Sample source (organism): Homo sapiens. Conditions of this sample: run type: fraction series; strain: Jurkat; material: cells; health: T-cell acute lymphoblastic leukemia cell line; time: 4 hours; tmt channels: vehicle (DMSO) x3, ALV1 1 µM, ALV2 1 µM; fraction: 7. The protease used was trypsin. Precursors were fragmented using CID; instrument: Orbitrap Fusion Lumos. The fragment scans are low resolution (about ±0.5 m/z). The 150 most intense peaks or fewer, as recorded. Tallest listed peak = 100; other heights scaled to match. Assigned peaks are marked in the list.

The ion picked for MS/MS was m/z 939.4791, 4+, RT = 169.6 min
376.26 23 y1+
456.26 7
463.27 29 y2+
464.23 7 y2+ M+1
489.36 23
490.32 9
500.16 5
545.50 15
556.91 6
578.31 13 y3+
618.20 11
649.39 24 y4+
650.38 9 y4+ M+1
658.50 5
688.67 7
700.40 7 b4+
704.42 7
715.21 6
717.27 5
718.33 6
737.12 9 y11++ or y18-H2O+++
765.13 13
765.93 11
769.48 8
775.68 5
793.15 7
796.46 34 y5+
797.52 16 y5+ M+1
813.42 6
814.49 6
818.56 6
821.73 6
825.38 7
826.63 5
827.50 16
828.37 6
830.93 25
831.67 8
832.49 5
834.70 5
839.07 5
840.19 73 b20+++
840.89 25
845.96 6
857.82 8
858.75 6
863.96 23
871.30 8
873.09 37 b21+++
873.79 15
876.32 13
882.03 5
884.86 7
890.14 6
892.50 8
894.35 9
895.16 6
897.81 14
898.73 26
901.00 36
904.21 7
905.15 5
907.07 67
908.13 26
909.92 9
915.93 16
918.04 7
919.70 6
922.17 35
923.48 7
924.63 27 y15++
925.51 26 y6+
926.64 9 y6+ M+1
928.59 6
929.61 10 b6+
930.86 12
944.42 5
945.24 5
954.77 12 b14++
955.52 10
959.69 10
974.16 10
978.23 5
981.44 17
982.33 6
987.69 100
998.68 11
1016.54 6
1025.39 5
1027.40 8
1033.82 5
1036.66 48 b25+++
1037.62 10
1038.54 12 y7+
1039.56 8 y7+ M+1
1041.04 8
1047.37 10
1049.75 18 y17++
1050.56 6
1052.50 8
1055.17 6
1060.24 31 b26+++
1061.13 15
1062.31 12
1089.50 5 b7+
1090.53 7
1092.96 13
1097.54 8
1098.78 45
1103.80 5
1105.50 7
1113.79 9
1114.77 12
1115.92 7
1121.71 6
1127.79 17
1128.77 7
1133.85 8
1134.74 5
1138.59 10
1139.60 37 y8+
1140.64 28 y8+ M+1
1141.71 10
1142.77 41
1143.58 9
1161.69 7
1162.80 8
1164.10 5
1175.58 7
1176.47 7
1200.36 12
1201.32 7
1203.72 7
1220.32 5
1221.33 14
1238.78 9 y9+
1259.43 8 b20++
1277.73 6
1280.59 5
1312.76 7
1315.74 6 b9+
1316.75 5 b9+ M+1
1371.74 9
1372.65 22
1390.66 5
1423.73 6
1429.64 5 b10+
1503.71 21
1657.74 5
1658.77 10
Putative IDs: {"(tmt)-DIQNTQC(cam)LLNVEHLSAGC(cam)PHVTLQ(deam)FADSK(tmt)": "75%", "(tmt)-DIQNTQ(deam)C(cam)LLNVEHLSAGC(cam)PHVTLQFADSK(tmt)": "10%", "(tmt)-DIQN(deam)TQC(cam)LLNVEHLSAGC(cam)PHVTLQFADSK(tmt)": "5%"}
The doubt is over which residue is modified.
Protein: Staphylococcal nuclease domain-containing protein 1 (SND1, Q7KZF4)
Protein positions: 820-848
Organism: Homo sapiens